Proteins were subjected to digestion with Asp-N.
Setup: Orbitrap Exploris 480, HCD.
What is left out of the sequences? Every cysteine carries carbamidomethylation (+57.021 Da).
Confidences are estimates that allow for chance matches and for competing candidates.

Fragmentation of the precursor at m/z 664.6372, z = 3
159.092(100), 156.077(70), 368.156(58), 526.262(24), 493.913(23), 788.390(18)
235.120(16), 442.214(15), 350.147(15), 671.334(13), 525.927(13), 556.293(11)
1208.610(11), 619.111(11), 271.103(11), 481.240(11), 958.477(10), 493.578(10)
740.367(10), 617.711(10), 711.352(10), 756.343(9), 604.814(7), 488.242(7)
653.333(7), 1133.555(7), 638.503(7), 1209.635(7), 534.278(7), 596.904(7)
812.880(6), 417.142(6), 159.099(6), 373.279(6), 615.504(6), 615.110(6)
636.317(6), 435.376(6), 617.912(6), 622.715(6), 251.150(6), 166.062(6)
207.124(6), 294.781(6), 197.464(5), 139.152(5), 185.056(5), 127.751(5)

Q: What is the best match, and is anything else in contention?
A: DDWPHAHLHHQHLPDH, probability 99%

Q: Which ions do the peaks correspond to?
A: 156.077 (y1 +H), 271.103 (y2 +D), 368.156 (y3 +P), 481.240 (y4 +L), 442.214 (y7²⁺ +HQH), 1133.555 (y9 +LH), 671.334 (y11²⁺ +AH), 788.390 (y13²⁺ +PH), 525.927 (y13³⁺), 417.142 (b3 +DDW), 756.343 (b12²⁺), 812.880 (b13²⁺ +L), 350.147 (y3-H2O), 207.124 (int PH-CO), 235.120 (int PH), 251.150 (int HL), 159.092 (imm(W))